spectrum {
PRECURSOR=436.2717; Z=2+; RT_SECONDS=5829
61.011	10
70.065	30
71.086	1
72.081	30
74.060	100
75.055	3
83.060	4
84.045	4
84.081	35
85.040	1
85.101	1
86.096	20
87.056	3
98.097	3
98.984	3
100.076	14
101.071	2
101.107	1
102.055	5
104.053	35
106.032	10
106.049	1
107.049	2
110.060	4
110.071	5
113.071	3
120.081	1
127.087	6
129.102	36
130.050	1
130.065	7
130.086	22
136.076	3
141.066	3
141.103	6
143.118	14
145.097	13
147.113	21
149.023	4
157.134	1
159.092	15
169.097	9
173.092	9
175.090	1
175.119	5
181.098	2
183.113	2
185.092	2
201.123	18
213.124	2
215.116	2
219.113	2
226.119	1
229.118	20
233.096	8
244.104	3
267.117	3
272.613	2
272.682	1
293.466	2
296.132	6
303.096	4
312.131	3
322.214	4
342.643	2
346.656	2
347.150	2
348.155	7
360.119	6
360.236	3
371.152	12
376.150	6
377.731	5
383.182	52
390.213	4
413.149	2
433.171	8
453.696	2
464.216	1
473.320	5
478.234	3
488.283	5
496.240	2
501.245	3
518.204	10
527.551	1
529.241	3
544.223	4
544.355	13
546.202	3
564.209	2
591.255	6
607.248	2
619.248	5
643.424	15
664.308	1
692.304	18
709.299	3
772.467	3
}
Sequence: VEVAIK(+57.02)R (prob. 75%)
Fragment assignments: 175.119 y1; 360.236 y2; 473.320 y3; 544.355 y4; 272.682 y4++; 643.424 y5; 322.214 y5++; 772.467 y6; 229.118 b2; 377.731 y6-H2O++; 201.123 a2; 72.081 imm. V; 84.045 imm. E-H2O; 86.096 imm. L/I; 102.055 imm. E

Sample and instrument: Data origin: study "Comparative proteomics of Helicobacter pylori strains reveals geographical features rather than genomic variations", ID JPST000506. Experimental condition: organism: Helicobacter pylori. Protein digestion was performed with trypsin.